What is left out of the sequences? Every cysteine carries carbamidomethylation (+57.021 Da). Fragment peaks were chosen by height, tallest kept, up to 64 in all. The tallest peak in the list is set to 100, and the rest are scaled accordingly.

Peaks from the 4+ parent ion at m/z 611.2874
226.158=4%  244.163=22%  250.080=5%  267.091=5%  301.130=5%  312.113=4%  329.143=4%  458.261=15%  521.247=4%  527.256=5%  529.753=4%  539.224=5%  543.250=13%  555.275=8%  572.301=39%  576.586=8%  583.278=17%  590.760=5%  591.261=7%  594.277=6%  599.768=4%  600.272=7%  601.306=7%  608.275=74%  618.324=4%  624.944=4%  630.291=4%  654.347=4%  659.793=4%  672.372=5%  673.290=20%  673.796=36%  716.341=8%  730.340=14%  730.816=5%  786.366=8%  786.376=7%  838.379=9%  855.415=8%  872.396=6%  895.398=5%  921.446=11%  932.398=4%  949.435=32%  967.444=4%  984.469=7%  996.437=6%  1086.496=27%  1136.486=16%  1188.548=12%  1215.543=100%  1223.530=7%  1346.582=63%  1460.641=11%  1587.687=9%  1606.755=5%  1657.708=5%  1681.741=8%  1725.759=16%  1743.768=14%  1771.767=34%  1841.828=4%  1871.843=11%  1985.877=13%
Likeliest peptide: TREGNDLYHEMIE[Dehydrated]SNVNVDPK
Estimated confidence: low
Other possibilities: TREGNDLYHEMIES[Dehydrated]NVNVDPK (very low)
Positional isomers that this scan does not fully resolve.
Organism: Caulobacter vibrioides; Measured neutral mass: 2441.120 Da
Explained peaks for the first candidate:
244.163  y2
301.130  int(YH)
329.143  int(NVD)
458.261  y4
555.275  y5-NH3
572.301  y5
591.261  b15+++
599.768  b10-NH3++
608.275  b10++
654.347  y6-NH3
673.290  b6
673.796  b11++
730.340  b12++
786.376  b7
855.415  y8-NH3
921.446  a8
932.398  b8-NH3
949.435  b8
1086.496  b9
1215.543  b10
1346.582  b11
1657.708  b14
1743.768  a15
1771.767  b15

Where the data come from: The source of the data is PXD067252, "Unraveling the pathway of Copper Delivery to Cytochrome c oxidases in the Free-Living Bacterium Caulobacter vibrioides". The sample derives from Caulobacter vibrioides NA1000. The sample: strain: NA1000; material: whole cells. Peptides were produced with trypsin as the protease. Recorded on timsTOF Pro.